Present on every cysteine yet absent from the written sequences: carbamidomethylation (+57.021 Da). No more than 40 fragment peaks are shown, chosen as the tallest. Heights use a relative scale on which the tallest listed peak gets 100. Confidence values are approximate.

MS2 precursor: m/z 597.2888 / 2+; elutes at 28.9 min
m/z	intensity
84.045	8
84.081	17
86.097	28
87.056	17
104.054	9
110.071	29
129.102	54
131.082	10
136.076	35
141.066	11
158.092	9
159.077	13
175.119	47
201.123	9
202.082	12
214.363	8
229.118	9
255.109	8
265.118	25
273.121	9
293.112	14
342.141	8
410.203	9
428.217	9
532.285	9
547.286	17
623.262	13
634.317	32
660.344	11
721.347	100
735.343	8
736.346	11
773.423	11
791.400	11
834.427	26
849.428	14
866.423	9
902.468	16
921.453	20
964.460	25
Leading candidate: GTNSLSSGSIDR
Confidence in the match: secure
Mods: none | Calculated monoisotopic mass: 1192.5684 Da | Precursor mass error: -4.5 ppm | Share of listed intensity explained: 52% | Bonds covered: 7 of 11 | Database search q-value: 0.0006 | From protein: Uncharacterized protein (DPMN_120487, A0A9D4GJW0) | Protein positions: 326-337 | Protein's organism: Dreissena polymorpha | Residues whose order the peaks leave open: G1-T2, G8-D11
Peak identities:
y_1 +R 175.119
y_5 547.286
y_6 +S 634.317
y_7 +S 721.347
y_8 +L 834.427
y_9 +S 921.453
b_2 +GT 159.077
b_3 +N 273.121
y_1-NH3 158.092
b_2-H2O 141.066
b_3-H2O 255.109
b_4-H2O 342.141
a_2 131.082
int. SL 201.123
int. NS 202.082
int. ID 229.118
imm(L/I) 86.097
imm(N) 87.056

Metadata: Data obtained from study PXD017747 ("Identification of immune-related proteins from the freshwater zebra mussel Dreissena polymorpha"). Taxon: Dreissena polymorpha. Protease: trypsin. The instrument in this experiment was Q Exactive HF.